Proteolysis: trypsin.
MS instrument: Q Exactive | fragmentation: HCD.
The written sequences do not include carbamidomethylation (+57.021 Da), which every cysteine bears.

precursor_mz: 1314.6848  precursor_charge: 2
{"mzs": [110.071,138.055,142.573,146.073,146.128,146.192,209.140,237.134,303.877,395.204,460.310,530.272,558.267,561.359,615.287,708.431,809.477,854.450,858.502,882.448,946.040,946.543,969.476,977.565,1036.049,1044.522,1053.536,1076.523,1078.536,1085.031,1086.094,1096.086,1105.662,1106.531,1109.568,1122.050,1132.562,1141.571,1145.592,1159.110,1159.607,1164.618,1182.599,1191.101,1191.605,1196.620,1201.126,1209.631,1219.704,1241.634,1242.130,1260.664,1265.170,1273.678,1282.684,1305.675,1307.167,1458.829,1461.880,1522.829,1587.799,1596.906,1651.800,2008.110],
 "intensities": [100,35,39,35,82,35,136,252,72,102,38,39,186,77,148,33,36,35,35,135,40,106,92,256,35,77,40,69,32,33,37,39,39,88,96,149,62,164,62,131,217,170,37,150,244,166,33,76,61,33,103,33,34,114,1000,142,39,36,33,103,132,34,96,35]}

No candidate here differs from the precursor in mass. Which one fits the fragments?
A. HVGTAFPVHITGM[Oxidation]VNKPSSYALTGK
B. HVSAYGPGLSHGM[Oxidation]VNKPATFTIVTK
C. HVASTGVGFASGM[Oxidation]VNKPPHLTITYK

B; HVSAYGPGLSHGM[Oxidation]VNKPATFTIVTK.

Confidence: 0.99
Marked peaks: immonium H 110.071, a(2) 209.140, b(2) 237.134, b(4) 395.204, y(4) 460.310, a(5) 530.272, b(5) 558.267, y(5) 561.359, b(6) 615.287, y(6) 708.431, y(7) 809.477, a(9) 854.450, b(9) 882.448, b(10) 969.476, y(9) 977.565, y(20)(2+) 1036.049, b(21)-NH3(2+) 1076.523, a(11) 1078.536, b(21)(2+) 1085.031, y(10) 1105.662, b(11) 1106.531, b(22)-H2O(2+) 1132.562, b(22)(2+) 1141.571, y(23)-CH4SO(2+) 1164.618, b(23)-NH3(2+) 1182.599, b(23)(2+) 1191.101, b(23)(2+) M+1 1191.605, y(23)(2+) 1196.620, y(11) 1219.704, b(24)(2+) 1241.634, precursor-CH4SO(2+) 1282.684, precursor-H2O(2+) 1305.675, y(14)-CH4SO 1458.829, y(14) 1522.829, b(16)-CH4SO 1587.799, b(16) 1651.800